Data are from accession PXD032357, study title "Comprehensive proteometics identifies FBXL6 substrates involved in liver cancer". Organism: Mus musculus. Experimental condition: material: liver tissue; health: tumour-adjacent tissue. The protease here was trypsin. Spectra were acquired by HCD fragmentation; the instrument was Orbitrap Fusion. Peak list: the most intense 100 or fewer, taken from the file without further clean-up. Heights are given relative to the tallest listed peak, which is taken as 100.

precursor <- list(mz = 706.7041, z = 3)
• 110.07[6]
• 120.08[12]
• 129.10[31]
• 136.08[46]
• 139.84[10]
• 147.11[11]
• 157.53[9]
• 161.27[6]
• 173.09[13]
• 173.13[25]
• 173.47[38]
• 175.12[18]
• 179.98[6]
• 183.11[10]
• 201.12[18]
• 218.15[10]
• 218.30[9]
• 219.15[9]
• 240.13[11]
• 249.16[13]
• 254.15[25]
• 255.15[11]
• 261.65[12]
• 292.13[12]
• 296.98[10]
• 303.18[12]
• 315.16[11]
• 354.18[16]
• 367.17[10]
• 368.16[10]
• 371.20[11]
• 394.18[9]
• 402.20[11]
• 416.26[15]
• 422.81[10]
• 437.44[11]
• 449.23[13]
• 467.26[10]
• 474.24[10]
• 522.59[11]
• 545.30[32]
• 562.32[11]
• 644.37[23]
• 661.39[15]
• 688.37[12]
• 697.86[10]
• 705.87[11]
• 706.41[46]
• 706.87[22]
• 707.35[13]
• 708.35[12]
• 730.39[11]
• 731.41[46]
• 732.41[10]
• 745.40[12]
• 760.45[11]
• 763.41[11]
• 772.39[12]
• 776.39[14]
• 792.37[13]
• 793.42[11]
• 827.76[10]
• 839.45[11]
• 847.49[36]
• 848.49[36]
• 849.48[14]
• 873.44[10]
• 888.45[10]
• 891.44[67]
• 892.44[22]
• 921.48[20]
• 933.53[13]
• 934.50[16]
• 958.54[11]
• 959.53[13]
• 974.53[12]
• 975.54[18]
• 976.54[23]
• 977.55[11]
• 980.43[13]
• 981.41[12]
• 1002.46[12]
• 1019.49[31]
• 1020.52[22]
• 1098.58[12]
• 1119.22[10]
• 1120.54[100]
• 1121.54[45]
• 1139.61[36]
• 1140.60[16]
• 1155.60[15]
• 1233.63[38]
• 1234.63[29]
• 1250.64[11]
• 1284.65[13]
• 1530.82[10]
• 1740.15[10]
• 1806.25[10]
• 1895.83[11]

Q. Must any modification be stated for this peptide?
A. Yep: a diglycine remnant of ubiquitin on K7 and carbamidomethylation on C11.

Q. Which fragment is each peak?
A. 1120.54 y9, 891.44 y7, 731.41 y6, 1121.54 y9 iso1, 1233.63 y10, 545.30 y4, 1019.49 y8, 1234.63 y10 iso1, 173.13 a2, 644.37 y5, 892.44 y7 iso1, 201.12 b2, 175.12 y1, 416.26 y3, 303.18 y2, 1002.46 y8-NH3, 315.16 SNI internal, 402.20 b4, 732.41 y6 iso1, 183.11 b2-H2O

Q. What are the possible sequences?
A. ISSNIQK[GG]ITQC[Carbamidomethyl]SVEIQR
Assignment confidence: confident

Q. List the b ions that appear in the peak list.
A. b2 and b4.

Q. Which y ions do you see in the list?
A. y1, y2, y3, y4, y5, y6, y7, y8, y9 and y10.

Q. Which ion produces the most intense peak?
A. The ion observed at m/z 1120.54 is y9. It represents the last 9 residues (TQCSVEIQR), charge 1+.